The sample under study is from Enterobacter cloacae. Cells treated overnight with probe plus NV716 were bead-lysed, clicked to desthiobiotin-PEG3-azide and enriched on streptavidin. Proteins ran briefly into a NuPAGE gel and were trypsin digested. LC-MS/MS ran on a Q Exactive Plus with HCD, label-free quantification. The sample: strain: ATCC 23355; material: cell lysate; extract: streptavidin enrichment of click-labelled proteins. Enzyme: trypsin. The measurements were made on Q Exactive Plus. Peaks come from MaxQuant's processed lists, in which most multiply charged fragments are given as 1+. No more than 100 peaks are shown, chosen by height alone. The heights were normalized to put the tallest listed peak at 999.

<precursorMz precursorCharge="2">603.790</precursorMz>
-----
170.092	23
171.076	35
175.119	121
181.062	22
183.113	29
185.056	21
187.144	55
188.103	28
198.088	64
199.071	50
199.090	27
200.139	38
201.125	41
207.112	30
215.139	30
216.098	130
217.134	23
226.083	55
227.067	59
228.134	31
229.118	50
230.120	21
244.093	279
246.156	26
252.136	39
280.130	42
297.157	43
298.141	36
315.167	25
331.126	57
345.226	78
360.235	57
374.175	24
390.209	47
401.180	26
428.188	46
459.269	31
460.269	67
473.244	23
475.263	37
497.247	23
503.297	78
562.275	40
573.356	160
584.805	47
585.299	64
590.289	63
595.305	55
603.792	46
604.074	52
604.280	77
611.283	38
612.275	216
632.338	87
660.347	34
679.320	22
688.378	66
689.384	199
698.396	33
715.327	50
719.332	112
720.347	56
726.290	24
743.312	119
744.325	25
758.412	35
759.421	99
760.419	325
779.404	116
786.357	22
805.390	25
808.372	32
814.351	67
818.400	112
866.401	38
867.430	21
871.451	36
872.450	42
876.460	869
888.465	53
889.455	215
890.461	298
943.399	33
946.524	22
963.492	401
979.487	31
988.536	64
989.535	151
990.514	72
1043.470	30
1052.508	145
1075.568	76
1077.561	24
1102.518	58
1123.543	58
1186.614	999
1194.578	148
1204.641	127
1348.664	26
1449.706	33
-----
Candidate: NESPFEINTR
ID confidence: 0.99
Modified residues: none | Calculated mass: 1205.5677 Da | Share of listed intensity explained: 28% | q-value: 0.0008 | Neutral mass: 1205.565 Da
Peak annotations:
y7: 876.460
y8: 963.492
b2: 244.093
a2: 216.098
y1: 175.119
y6: 779.404
y5: 632.338
y4: 503.297
b2-17: 227.067
b3: 331.126
b2-18: 226.083
y3: 390.209
parent^2+: 603.792
PFE internal: 374.175
y8-18^2+: 473.244